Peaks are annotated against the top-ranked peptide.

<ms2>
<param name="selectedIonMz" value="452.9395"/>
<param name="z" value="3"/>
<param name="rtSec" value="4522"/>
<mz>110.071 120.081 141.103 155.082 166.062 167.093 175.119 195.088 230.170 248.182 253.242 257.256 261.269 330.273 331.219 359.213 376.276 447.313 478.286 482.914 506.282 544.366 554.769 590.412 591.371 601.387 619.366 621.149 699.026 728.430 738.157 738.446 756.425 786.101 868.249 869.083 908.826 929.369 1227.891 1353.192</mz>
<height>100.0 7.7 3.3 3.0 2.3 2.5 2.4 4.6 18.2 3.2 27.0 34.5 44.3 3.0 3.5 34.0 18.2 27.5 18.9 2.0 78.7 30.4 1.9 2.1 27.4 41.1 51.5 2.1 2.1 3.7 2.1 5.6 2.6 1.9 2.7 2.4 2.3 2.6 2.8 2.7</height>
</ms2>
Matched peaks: 376.276 = y1 +K[+229.1629] | 447.313 = y2 +A | 544.366 = y3 +P | 601.387 = y4 +G | 738.446 = y5 +H | 359.213 = b1 +[+229.1629]-E | 506.282 = b2 +F | 619.366 = b3 +I | 756.425 = b4 +H | 331.219 = a1 | 478.286 = a2 | 591.371 = a3 | 728.430 = a4 | 155.082 = internal GP | 167.093 = internal HG-CO | 195.088 = internal HG | 110.071 = imm H | 120.081 = imm F | 230.170 = whole tag
Top candidate: [+229.1629]-EFIHGPAK[+229.1629]
Posterior probability: 0.99
Mods: a TMT 6/10/11-plex tag on the N-terminus and a TMT 6/10/11-plex tag on K8
Formula: C58[13C]8H103N13[15N]2O15
Theoretical neutral mass: 1355.7967 Da
Matched intensity: 76%
Bonds covered: 7 of 7
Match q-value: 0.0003
Protein match: Protein arginine N-methyltransferase (A0A126Q9B4)
Order taken from the database: none

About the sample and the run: organism=Mytilus galloprovincialis. Recorded for this sample: run type: fraction series; material: gills; mixed conditions: control, solvent control (acetone) and TDCPP 10 µg/L at 7 and 28 days; extract: high pH reversed-phase peptide fraction; fraction: fraction 5. The peptides result from digestion with trypsin. Source instrument: LTQ Orbitrap Elite.